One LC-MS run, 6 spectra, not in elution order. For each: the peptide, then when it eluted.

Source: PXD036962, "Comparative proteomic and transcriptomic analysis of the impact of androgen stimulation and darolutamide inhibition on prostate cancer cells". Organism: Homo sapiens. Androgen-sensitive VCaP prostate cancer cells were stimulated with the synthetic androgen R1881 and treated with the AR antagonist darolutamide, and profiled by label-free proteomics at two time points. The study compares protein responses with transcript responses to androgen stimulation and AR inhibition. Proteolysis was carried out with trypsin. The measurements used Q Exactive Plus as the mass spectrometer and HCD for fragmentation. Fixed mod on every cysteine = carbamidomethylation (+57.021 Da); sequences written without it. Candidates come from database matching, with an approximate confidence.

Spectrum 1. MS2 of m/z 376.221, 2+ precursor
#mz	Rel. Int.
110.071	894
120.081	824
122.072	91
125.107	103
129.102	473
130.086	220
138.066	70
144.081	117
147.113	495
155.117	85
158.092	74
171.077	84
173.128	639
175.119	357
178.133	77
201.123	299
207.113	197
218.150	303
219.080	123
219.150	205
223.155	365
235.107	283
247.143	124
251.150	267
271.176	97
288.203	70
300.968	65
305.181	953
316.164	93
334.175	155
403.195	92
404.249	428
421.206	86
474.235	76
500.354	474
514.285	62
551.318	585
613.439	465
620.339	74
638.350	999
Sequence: LSFVSAK
Assignment confidence: firm
Marked peaks: 120.081 = imm F, 129.102 = y1-H2O, 130.086 = y1-NH3, 147.113 = y1, 173.128 = a2, 201.123 = b2, 207.113 = internal-SF-CO, 218.150 = y2, 219.150 = internal-FV-CO, 235.107 = internal-SF, 247.143 = internal-FV, 305.181 = y3, 316.164 = internal-SFV-H2O, 334.175 = internal-SFV, 404.249 = y4, 421.206 = internal-SFVS, 551.318 = y5, 620.339 = y6-H2O, 638.350 = y6
tR = 44.5 min

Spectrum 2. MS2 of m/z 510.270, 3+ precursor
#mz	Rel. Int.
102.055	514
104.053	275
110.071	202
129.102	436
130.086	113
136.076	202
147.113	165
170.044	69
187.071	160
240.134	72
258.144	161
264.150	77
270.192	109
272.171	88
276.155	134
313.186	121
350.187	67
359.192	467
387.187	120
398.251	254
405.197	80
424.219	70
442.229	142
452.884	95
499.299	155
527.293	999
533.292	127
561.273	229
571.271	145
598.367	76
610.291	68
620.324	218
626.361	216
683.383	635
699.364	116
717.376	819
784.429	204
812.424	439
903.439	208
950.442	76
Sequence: RIQEVGEPSKEEK
Assignment confidence: firm
Marked peaks: 102.055 = imm E, 129.102 = y1-H2O, 130.086 = y1-NH3, 147.113 = y1, 187.071 = internal-GE, 258.144 = y2-H2O, 264.150 = b4++, 270.192 = b2, 276.155 = y2, 313.186 = internal-PSK, 350.187 = y6-H2O++, 359.192 = y6++, 387.187 = y3-H2O, 398.251 = b3, 405.197 = y3, 442.229 = internal-EPSK, 499.299 = a4, 527.293 = b4, 533.292 = y4, 571.271 = internal-PSKEE, 598.367 = a5, 620.324 = y5, 626.361 = b5, 683.383 = b6, 699.364 = y6-H2O, 717.376 = y6, 784.429 = a7, 812.424 = b7, 903.439 = y8
tR = 20.5 min

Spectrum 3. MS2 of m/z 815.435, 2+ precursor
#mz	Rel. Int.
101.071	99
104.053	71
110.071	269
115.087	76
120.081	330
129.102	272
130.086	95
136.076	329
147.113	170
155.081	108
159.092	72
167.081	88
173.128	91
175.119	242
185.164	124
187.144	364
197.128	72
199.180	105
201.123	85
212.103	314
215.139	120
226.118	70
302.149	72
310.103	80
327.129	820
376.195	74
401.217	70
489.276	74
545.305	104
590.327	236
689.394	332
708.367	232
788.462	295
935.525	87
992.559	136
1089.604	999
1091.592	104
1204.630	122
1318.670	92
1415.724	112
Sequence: TIPNDPGFVVTLSNR
Assignment confidence: firm
Marked peaks: 120.081 = imm F, 155.081 = internal-PG, 173.128 = internal-VT-CO, 175.119 = y1, 187.144 = a2, 197.128 = b2-H2O, 201.123 = internal-VT, 212.103 = internal-PN, 215.139 = b2, 302.149 = internal-PGF, 327.129 = internal-PND, 376.195 = y3, 401.217 = internal-PGFV, 489.276 = y4, 545.305 = y10++, 590.327 = y5, 689.394 = y6, 708.367 = y13++, 788.462 = y7, 935.525 = y8, 992.559 = y9, 1089.604 = y10, 1204.630 = y11, 1318.670 = y12, 1415.724 = y13
tR = 67.7 min

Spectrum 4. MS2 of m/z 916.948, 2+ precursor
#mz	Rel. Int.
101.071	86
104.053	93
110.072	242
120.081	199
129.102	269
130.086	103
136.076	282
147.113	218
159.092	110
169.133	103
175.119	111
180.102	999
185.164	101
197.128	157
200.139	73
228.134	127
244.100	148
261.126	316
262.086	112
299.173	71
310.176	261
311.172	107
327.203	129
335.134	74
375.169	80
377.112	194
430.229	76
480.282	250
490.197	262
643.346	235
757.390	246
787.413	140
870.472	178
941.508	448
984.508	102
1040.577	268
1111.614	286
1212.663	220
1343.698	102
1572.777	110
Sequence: LM(ox)NDMTAVALNYGIYK
Assignment confidence: firm
Marked peaks: 104.053 = imm M, 129.102 = y1-H2O, 130.086 = y1-NH3, 136.076 = imm Y, 147.113 = y1, 197.128 = b2-CH4SO, 200.139 = internal-LN-CO, 228.134 = internal-LN, 261.126 = b2, 262.086 = internal-M(ox)N, 299.173 = internal-ALN, 310.176 = y2, 311.172 = b3-CH4SO, 335.134 = internal-NYG, 375.169 = b3, 377.112 = internal-M(ox)ND, 480.282 = y4, 490.197 = b4, 643.346 = y5, 757.390 = y6, 870.472 = y7, 941.508 = y8, 1040.577 = y9, 1111.614 = y10, 1212.663 = y11, 1343.698 = y12, 1572.777 = y14
tR = 71.0 min

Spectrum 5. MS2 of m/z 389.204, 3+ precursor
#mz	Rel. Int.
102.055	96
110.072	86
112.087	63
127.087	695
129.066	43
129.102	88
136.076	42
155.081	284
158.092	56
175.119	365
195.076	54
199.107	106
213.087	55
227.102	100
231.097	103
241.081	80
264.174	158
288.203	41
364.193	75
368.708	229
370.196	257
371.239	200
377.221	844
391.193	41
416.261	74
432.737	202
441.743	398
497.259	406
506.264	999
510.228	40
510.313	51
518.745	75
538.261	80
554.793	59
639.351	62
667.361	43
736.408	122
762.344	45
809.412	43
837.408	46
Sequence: GPEEPERPVR
Assignment confidence: firm
Marked peaks: 102.055 = imm E, 112.087 = imm R-NH3, 127.087 = a2, 155.081 = b2, 158.092 = y1-NH3, 175.119 = y1, 199.107 = internal-PE-CO, 227.102 = internal-PE, 264.174 = y4++, 368.708 = y6-NH3++, 370.196 = y9+++, 371.239 = y3, 377.221 = y6++, 432.737 = y7-H2O++, 441.743 = y7++, 497.259 = y8-H2O++, 506.264 = y8++, 510.313 = y4-NH3, 554.793 = y9++, 639.351 = y5-NH3, 736.408 = y6-NH3
tR = 21.4 min

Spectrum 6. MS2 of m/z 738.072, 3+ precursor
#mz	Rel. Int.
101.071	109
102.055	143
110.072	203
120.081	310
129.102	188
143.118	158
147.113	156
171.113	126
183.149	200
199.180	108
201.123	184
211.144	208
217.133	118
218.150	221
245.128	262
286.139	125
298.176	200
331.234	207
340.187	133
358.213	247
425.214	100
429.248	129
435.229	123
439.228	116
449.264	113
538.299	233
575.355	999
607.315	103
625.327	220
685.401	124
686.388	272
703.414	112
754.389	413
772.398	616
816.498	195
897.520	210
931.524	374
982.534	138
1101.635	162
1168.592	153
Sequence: ISTHVSFPLEGLDLQPFLAK
Assignment confidence: firm
Marked peaks: 101.071 = imm Q, 102.055 = imm E, 110.072 = imm H, 120.081 = imm F, 129.102 = y1-H2O, 143.118 = internal-GL-CO, 147.113 = y1, 171.113 = internal-GL, 183.149 = internal-PL-CO, 201.123 = b2, 211.144 = internal-PL, 217.133 = internal-FP-CO, 218.150 = y2, 245.128 = internal-FP, 286.139 = internal-GLD, 331.234 = y3, 340.187 = internal-PLE, 358.213 = internal-FPL, 425.214 = internal-STHV, 429.248 = internal-PFLA, 435.229 = b8++, 439.228 = b4, 538.299 = b5, 575.355 = y5, 607.315 = b6-H2O, 625.327 = b6, 686.388 = y6-NH3, 703.414 = y6, 754.389 = b7-H2O, 772.398 = b7, 816.498 = y7, 931.524 = y8, 982.534 = b9, 1101.635 = y10, 1168.592 = b11
tR = 92.1 min